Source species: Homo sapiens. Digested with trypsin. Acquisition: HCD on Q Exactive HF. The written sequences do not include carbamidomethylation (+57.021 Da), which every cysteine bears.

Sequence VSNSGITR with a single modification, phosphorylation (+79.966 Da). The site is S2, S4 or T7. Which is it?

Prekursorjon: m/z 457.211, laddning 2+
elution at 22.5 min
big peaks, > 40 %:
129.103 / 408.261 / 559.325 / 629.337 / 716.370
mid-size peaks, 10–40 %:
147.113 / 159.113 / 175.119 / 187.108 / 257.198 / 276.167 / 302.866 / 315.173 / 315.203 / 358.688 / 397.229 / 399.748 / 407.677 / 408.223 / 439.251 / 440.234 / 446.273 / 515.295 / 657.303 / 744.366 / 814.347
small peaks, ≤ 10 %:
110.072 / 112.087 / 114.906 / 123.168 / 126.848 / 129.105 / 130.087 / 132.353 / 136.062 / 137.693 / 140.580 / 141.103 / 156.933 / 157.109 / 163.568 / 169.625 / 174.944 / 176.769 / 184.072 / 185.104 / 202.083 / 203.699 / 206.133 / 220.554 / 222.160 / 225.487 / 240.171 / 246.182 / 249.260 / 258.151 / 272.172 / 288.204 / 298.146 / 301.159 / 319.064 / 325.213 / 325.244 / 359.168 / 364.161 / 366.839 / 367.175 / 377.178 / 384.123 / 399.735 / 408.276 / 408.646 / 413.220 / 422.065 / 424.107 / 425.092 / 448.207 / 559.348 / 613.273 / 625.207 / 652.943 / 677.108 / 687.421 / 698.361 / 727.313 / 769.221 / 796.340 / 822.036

The modification must be on S4, not on S2, to fit b(2) at 187.108, y(6)++ at 364.161 and y(5) at 613.273. Fits S4, not T7: y(2) at 276.167 and y(4) at 446.273. S4 is the site: VSNS[Phospho]GITR.

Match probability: 99%
Fragment matches:
m/z 175.119: y(1)
m/z 276.167: y(2)
m/z 446.273: y(4)
m/z 613.273: y(5)
m/z 727.313: y(6)
m/z 364.161: y(6)++
m/z 814.347: y(7)
m/z 407.677: y(7)++
m/z 187.108: b(2)
m/z 157.109: y(1)-H2O
m/z 515.295: y(5)-H3PO4
m/z 629.337: y(6)-H3PO4
m/z 315.173: y(6)-H3PO4++
m/z 716.370: y(7)-H3PO4
m/z 796.340: y(7)-H2O
m/z 358.688: y(7)-H3PO4++
m/z 159.113: a(2)
m/z 408.223: parent-H3PO4++
m/z 448.207: parent-H2O++
m/z 112.087: imm R-NH3